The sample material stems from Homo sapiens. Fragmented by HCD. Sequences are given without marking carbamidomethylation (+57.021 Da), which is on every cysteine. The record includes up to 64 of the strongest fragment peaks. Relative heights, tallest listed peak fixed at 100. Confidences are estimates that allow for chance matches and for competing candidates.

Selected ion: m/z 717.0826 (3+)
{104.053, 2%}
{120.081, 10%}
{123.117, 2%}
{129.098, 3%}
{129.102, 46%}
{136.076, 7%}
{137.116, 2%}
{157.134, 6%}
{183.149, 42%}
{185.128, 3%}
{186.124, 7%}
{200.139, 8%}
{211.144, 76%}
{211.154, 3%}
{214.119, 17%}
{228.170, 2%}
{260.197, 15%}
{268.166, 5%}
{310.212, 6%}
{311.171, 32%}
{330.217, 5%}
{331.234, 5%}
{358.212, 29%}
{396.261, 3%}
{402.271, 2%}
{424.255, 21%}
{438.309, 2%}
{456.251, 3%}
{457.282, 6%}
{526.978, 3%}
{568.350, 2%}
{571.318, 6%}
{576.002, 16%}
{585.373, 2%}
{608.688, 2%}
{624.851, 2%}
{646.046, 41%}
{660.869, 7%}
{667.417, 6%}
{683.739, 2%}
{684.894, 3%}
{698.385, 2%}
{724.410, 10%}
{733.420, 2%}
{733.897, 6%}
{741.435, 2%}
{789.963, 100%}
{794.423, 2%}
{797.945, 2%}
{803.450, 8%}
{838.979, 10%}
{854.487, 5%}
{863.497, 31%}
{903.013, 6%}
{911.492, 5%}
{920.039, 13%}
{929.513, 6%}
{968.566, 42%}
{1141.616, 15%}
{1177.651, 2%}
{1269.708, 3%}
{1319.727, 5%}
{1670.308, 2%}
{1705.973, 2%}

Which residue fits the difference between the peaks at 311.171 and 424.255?
gap=113.084; residue=leucine or isoleucine (L/I); residue mass=113.084

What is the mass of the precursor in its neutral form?
Subtract 1.00728 from the m/z and multiply the result by 3: 2148.226 Da.

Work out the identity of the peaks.
- 260.197: y2 +KL
- 331.234: y3 +A
- 402.271: y4 +A
- 794.423: y7 +NFM
- 1141.616: y10 +PHI
- 1269.708: y11 +K
- 684.894: y12²⁺ +V
- 741.435: y13²⁺ +L
- 789.963: y14²⁺ +P
- 863.497: y15²⁺ +F
- 920.039: y16²⁺ +L
- 968.566: y17²⁺ +P
- 646.046: y17³⁺
- 683.739: y18³⁺ +L
- 214.119: b2 +[+43.0058]-GL
- 311.171: b3 +P
- 424.255: b4 +L
- 571.318: b5 +F
- 186.124: a2
- 396.261: a4
- 183.149: internal-LP-CO
- 200.139: internal-AK
- 211.144: internal-LP
- 228.170: internal-VK
- 310.212: internal-PLV
- 358.212: internal-PLF
- 438.309: internal-PLVK
- 457.282: internal-FPLV
- 568.350: internal-PLFPL
- 667.417: internal-PLFPLV
- 104.053: imm(M)
- 120.081: imm(F)

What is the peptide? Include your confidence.
[+43.0058]-GLPLFPLVKPHINFMAAKL, very strong, 99%